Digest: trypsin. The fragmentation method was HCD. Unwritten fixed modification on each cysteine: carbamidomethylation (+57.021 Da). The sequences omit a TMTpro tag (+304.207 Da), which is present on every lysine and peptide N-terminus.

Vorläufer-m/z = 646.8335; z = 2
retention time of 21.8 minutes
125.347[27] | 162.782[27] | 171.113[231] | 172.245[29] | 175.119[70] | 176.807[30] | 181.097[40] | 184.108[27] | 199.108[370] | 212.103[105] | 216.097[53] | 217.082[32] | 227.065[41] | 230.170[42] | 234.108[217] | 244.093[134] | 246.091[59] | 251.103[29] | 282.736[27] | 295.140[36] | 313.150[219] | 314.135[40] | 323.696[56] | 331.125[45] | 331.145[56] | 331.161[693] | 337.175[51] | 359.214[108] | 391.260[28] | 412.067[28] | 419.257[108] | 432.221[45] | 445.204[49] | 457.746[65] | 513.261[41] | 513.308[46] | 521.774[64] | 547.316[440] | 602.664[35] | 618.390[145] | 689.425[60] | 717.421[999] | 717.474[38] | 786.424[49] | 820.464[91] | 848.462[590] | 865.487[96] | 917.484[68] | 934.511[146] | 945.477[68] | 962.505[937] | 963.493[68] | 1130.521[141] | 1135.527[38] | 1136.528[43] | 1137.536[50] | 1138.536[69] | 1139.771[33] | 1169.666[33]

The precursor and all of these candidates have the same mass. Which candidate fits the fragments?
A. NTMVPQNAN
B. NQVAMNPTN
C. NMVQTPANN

Candidate B.

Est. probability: 0.99
Annotated peaks: 171.113: int(VA); 181.097: int(PT-H2O); 184.108: int(NP-CO); 199.108: int(PT); 212.103: int(NP); 216.097: y2-H2O; 217.082: y2-NH3; 234.108: y2; 246.091: int(MN); 313.150: y3-H2O; 314.135: y3-NH3; 331.161: y3; 391.260: a1; 419.257: b1; 445.204: y4; 547.316: b2; 618.390: a3; 689.425: a4; 717.421: b4; 820.464: a5; 848.462: b5; 934.511: a6; 945.477: b6-NH3; 962.505: b6